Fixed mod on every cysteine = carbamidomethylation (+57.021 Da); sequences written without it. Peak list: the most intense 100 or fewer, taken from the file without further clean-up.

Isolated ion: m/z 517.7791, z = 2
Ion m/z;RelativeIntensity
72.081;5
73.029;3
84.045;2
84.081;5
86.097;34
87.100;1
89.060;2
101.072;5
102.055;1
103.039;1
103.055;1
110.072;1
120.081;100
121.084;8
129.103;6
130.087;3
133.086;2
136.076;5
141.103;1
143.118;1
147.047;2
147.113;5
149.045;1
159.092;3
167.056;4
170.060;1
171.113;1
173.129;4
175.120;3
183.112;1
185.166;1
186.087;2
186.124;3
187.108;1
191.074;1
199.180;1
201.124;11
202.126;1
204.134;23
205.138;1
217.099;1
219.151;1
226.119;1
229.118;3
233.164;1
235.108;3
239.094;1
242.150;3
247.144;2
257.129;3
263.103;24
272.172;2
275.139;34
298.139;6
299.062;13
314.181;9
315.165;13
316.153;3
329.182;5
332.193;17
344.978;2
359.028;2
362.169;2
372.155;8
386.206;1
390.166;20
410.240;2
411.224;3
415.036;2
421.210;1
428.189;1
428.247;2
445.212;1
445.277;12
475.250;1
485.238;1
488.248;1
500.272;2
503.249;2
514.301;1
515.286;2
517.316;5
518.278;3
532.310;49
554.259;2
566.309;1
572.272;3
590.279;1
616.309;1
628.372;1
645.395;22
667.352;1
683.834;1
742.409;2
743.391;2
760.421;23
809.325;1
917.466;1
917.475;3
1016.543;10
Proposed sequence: [+27.9949]-VFDISLQGK - 70%
Neutral mass: 1033.544 Da
Fragment matches: 72.081 is immonium V, 84.045 is immonium Q-NH3, 84.081 is immonium K-NH3, 86.097 is immonium L/I, 87.100 is immonium L/I isotope, 101.072 is immonium Q, 120.081 is immonium F, 121.084 is immonium F isotope, 129.103 is y1-H2O, 130.087 is y1-NH3, 147.113 is y1, 173.129 is int IS-CO, 183.112 is int IS-H2O, 186.087 is int QG, 186.124 is y2-H2O, 187.108 is y2-NH3, 201.124 is int IS, 202.126 is int IS isotope, 204.134 is y2, 205.138 is y2 isotope, 229.118 is int DI, 235.108 is int FD-CO, 242.150 is int LQ, 247.144 is a2, 257.129 is b2-H2O, 263.103 is int FD, 275.139 is b2, 298.139 is int DIS-H2O, 314.181 is y3-H2O, 315.165 is y3-NH3, 316.153 is int DIS, 329.182 is int SLQ, 332.193 is y3, 362.169 is a3, 372.155 is b3-H2O, 386.206 is int SLQG, 390.166 is b3, 428.247 is y4-NH3, 445.277 is y4, 485.238 is b4-H2O, 503.249 is b4, 514.301 is y5-H2O, 515.286 is y5-NH3, 532.310 is y5, 572.272 is b5-H2O, 590.279 is b5, 628.372 is y6-NH3, 645.395 is y6, 742.409 is y7-H2O, 743.391 is y7-NH3, 760.421 is y7

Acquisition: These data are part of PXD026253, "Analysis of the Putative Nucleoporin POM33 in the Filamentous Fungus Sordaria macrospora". Organism of origin: Sordaria macrospora. Proteins were digested with trypsin. MS used: Q Exactive HF. Note that fragments of known charge are reported as if singly charged.